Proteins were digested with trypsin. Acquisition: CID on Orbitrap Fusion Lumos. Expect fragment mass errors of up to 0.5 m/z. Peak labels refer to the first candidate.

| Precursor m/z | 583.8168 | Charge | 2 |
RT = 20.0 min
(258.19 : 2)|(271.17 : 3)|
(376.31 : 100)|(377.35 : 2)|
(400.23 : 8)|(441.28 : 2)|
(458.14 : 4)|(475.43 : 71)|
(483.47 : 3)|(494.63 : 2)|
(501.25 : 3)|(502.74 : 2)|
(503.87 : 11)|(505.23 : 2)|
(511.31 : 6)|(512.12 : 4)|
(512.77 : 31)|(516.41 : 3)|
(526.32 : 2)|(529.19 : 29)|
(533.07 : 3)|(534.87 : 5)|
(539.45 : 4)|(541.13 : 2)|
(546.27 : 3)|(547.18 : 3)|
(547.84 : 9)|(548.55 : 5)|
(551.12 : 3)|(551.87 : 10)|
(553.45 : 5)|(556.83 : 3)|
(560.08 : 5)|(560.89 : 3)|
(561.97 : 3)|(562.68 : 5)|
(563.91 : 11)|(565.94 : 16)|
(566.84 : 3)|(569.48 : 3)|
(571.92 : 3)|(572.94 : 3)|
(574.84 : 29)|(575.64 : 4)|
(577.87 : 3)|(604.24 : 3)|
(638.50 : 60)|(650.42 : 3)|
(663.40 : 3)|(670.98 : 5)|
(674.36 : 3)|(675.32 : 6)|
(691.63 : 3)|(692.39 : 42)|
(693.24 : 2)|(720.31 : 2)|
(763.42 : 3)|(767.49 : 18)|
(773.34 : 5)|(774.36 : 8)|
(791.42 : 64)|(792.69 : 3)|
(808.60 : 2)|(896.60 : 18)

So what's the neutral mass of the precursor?
Neutral mass = 2 × (m/z − 1.00728) = 1165.619 Da.

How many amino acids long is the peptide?
It contains 8 residues.

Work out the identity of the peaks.
| m/z | ion |
|---|---|
| 376.31 | y1 |
| 475.43 | y2 |
| 638.50 | y3 |
| 767.49 | y4 |
| 896.60 | y5 |
| 512.77 | y6++ |
| 271.17 | b3 |
| 400.23 | b4 |
| 529.19 | b5 |
| 692.39 | b6 |
| 791.42 | b7 |
| 503.87 | y6-H2O++ |
| 511.31 | b5-H2O |
| 674.36 | b6-H2O |
| 675.32 | b6-NH3 |
| 773.34 | b7-H2O |
| 774.36 | b7-NH3 |
| 501.25 | a5 |
| 763.42 | a7 |
| 574.84 | p-H2O++ |
| 377.35 | y1 isotope |
| 693.24 | b6 isotope |

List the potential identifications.
AAQEEYVK[TMT6plex], 99%

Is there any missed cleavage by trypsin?
Missed cleavages: none.

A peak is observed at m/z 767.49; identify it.
mz=767.49; ion=y4; description=the last 4 residues (EYVK), charge 1+

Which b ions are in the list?
b3, b4, b5, b6 and b7.